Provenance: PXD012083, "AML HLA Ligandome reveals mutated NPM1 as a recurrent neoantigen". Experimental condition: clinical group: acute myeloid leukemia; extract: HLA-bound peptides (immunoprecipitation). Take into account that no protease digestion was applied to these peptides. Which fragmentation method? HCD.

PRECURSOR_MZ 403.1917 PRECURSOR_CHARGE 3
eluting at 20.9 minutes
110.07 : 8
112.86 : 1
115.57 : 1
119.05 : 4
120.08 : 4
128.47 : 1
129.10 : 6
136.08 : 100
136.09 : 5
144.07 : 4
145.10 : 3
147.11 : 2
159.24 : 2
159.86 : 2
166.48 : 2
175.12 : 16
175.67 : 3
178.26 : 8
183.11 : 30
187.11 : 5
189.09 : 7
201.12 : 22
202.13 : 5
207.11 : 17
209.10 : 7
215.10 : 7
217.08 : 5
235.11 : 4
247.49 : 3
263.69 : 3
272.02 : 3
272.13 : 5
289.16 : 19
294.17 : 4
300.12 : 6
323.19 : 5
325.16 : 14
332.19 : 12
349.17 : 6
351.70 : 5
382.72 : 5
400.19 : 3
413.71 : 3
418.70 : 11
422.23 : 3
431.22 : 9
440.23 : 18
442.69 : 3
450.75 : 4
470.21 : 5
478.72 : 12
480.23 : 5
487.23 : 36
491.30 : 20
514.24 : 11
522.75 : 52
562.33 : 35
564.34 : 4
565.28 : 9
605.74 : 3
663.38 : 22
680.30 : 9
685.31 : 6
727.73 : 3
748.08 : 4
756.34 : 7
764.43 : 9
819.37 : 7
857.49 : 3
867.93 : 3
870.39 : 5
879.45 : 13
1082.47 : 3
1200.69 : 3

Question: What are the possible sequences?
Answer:
1. YAHRDFENR - high, 99%

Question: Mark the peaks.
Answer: 110.07 imm(H), 120.08 imm(F), 136.08 imm(Y), 175.12 y(1), 207.11 a(2), 209.10 int. AH, 235.11 b(2), 272.13 y(2)-17, 289.16 y(2), 294.17 int. HR, 325.16 y(7)^3+, 400.19 y(3)-18, 418.70 y(6)^2+, 478.72 y(7)-17^2+, 480.23 int. AHRD, 487.23 y(7)^2+, 514.24 y(8)-17^2+, 522.75 y(8)^2+, 565.28 y(4), 680.30 y(5), 819.37 y(6)-17
Probably mixed in: EVVDTTASTKR, charge 3, m/z 402.88; its peaks: 491.30 y(4), 562.33 y(5), 663.38 y(6), 764.43 y(7), 879.45 y(8)